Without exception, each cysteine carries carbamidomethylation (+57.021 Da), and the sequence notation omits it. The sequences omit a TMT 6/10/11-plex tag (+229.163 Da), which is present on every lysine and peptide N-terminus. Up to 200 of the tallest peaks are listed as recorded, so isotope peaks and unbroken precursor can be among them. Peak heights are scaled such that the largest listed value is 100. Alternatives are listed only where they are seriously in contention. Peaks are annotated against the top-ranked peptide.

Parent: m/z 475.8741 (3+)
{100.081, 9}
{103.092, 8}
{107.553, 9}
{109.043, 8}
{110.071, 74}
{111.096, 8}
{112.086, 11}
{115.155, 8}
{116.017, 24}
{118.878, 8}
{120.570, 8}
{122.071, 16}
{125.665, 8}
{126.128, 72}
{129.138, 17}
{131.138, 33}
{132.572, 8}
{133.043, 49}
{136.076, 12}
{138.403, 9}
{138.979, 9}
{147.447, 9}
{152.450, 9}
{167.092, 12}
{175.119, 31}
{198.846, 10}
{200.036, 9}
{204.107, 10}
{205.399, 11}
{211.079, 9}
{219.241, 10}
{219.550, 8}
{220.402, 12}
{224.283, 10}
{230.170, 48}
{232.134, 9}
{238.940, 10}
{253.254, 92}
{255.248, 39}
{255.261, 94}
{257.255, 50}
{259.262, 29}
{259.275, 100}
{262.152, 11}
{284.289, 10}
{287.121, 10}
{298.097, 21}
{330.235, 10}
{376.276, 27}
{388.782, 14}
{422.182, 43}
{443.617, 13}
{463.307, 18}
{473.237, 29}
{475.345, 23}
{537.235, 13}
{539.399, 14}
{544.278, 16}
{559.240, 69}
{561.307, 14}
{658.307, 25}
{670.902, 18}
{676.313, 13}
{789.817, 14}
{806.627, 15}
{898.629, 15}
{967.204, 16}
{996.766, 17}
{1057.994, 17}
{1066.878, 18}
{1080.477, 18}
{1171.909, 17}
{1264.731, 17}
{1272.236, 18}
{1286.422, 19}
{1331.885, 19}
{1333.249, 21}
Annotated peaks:
175.119,y1 +R
262.152,y2 +S
422.182,y3 +C
559.240,y4 +H
658.307,y5 +V
537.235,b2 +M[+15.9949]C
473.237,b2-64
544.278,b3-64
110.071,H immonium
112.086,R-17 immonium
133.043,C(cam) immonium
230.170,tag ion
126.128,reporter ion
129.138,reporter ion
131.138,reporter ion
Leading candidate: M[+15.9949]CACVHCSR - firm, 99%
PTMs: oxidation on M1; Error: +1.4 ppm; Neutral mass: 1424.600 Da

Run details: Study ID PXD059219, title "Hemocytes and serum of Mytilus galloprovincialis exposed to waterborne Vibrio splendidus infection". Sample source (organism): Mytilus galloprovincialis. Experimental condition: run type: fraction series; material: hemocytes; tmt mix: 5 control and 5 Vibrio splendidus infected pools; fraction: high pH fraction 5. Digestion: trypsin. Acquisition instrument: LTQ Orbitrap Elite.